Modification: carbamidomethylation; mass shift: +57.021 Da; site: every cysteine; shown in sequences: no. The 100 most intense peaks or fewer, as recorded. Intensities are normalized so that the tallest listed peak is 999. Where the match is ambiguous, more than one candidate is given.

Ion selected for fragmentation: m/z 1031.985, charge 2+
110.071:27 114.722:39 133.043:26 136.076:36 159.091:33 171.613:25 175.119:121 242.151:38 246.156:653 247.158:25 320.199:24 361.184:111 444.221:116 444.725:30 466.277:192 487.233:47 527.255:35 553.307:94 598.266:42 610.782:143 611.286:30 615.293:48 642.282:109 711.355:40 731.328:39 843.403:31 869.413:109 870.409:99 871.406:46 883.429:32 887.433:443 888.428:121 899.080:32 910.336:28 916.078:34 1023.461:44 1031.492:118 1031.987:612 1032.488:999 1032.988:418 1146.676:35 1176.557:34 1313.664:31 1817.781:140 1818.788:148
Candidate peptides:
1. AMGNLQIDFADPSRADDAR - 90%
Mods: none
Monoisotopic mass: 2061.9538 Da
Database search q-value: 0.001
Taxon: Homo sapiens
Residues the ladder does not order: A1-L5, I7-D8, F9-D11, P12-D16
Peak identities: 1032.488: p^2 13C | 246.156: y2 | 1031.987: p^2 | 887.433: y8 | 1032.988: p^2 13C2 | 610.782: y11^2 | 175.119: y1 | 361.184: y3 | 642.282: int(PSRADD) | 615.293: b6 | 487.233: b5 | 1023.461: p-17^2 | 598.266: b6-17 | 711.355: b7-17 | 242.151: int(LQ) | 527.255: int(PSRAD) | 843.403: b8 | 611.286: y11^2 13C | 247.158: y2 13C

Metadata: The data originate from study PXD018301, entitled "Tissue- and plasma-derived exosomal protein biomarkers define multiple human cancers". Species listed for the study: Homo sapiens and Mus musculus. Conditions of this sample: material: exosomes from cell culture supernatant; extract: sequential ultracentrifugation, tryptic digest. The proteins underwent trypsin digestion. These are HCD spectra.